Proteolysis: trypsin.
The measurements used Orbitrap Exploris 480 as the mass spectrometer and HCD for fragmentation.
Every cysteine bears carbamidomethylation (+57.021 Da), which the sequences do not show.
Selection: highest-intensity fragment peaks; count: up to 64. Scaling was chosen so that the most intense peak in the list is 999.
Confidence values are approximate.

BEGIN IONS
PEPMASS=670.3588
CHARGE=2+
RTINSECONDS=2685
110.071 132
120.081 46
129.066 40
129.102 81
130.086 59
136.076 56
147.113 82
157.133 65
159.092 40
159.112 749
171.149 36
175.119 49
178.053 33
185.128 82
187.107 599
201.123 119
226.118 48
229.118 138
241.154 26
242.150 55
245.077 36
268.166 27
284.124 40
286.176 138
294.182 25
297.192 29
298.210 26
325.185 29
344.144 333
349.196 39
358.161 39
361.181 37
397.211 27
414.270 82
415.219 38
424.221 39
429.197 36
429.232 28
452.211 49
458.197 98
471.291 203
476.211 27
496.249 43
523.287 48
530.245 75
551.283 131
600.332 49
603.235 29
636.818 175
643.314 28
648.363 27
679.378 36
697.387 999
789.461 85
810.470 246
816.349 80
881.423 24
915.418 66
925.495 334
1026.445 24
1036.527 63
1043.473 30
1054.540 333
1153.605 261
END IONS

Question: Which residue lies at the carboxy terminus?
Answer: Lysine, K.

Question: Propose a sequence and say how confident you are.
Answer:
1. SVVEDLPEGPAVK - 0.99

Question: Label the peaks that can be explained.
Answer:
mz,ion
129.102,y1-H2O
130.086,y1-NH3
147.113,y1
159.112,a2
187.107,b2
201.123,int. VE-CO
226.118,int. GPA
229.118,int. VE
245.077,int. ED
268.166,b3-H2O
284.124,int. PEG
286.176,b3
325.185,int. GPAV
344.144,int. VED
349.196,y7(2+)
358.161,int. EDL
397.211,b4-H2O
414.270,y4
415.219,b4
452.211,int. PEGPA
471.291,y5
530.245,b5
551.283,int. PEGPAV
600.332,y6
679.378,y7-H2O
697.387,y7
810.470,y8
925.495,y9
1036.527,y10-H2O
1054.540,y10
1153.605,y11

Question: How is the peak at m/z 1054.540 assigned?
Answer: That's y10 at m/z 1054.540, in other words the last 10 residues (EDLPEGPAVK), charge 1+.

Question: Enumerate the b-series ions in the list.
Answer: b2, b3, b4 and b5.

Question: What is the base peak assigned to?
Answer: m/z 697.387 is y7: the last 7 residues (PEGPAVK), charge 1+.

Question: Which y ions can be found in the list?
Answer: y1, y4, y5, y6, y7, y8, y9, y10 and y11.